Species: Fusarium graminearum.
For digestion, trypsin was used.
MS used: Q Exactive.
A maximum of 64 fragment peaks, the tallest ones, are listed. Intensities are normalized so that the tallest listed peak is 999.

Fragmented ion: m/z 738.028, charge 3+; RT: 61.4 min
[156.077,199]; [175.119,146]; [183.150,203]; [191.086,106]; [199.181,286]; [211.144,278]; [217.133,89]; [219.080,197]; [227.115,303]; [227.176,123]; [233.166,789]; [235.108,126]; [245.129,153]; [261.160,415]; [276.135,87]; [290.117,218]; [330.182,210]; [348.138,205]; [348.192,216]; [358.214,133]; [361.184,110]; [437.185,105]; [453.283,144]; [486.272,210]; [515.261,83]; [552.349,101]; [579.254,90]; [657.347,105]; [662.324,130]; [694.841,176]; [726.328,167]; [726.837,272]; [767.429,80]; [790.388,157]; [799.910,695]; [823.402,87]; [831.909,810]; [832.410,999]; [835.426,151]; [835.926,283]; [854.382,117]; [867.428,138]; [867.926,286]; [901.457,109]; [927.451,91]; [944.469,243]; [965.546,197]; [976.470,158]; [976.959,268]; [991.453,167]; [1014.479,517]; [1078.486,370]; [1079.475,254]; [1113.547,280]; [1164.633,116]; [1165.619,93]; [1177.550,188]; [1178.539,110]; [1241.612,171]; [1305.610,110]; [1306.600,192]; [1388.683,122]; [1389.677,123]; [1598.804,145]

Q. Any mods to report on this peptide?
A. Yes. Modification list: oxidation on M16.

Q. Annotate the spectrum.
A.
ion	m/z
y1	175.119
y3	361.184
y5	579.254
y6	726.328
y7	854.382
y8	991.453
y9	1078.486
y10	1177.550
y11	1305.610
y12^2	726.837
y14^2	831.909
y15^2	867.428
y17^2	976.470
b2	261.160
b3	348.192
y5-CH4SO	515.261
y6-CH4SO	662.324
y7-CH4SO	790.388
y8-CH4SO	927.451
y9-CH4SO	1014.479
y10-CH4SO	1113.547
y11-CH4SO	1241.612
y12-CH4SO	1388.683
y12-CH4SO^2	694.841
y14-CH4SO	1598.804
y14-CH4SO^2	799.910
y14-NH3^2	823.402
y15-CH4SO^2	835.426
y17-CH4SO^2	944.469
b3-H2O	330.182
a2	233.166
internal-SMA	290.117
internal-PLF	358.214
internal-FSMA	437.185
internal-PLFQ	486.272
y14^2 M+1	832.410
y15-CH4SO^2 M+1	835.926
y15^2 M+1	867.926
y12-CH4SO M+1	1389.677

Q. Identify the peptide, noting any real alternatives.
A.
- IFSMAPLFQVSHQFAM[Oxidation]GER - high

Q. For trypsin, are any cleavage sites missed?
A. No, none.

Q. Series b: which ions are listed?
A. b2 and b3.